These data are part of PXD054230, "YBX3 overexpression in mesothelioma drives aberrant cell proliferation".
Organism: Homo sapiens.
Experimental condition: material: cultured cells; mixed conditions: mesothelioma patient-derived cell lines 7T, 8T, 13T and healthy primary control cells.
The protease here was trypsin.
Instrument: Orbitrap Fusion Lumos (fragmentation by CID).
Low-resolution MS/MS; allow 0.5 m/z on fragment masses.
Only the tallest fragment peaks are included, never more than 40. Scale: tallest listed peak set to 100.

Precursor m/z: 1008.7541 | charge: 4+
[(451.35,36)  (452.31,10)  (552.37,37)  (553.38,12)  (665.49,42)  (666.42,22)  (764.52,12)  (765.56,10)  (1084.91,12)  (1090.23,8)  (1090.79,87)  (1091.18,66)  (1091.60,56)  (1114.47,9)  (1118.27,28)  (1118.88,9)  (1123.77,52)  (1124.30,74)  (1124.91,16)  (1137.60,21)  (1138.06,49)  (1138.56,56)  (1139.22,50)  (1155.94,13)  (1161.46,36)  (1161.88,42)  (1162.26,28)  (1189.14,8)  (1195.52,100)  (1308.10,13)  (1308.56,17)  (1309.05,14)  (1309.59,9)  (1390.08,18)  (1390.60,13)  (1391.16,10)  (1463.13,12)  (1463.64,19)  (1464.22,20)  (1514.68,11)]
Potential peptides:
  (tmtpro)-FSDAGQPMSFVLEFHFEPNEYFTNEVLTK(tmtpro) 0.90
Modifications: a TMTpro tag on the N-terminus and a TMTpro tag on K29; Error: -1.9 ppm; Backbone bonds with an ion: 8 of 28; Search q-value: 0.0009; Neutral mass: 4030.987 Da
Ion assignments: y1 at 451.35, y2 at 552.37, y2 13C at 553.38, y3 at 665.49, y3 13C at 666.42, y4 at 764.52, b17^2 at 1137.60, b8 at 1138.56, b20^2 at 1308.10, b22^2 at 1463.13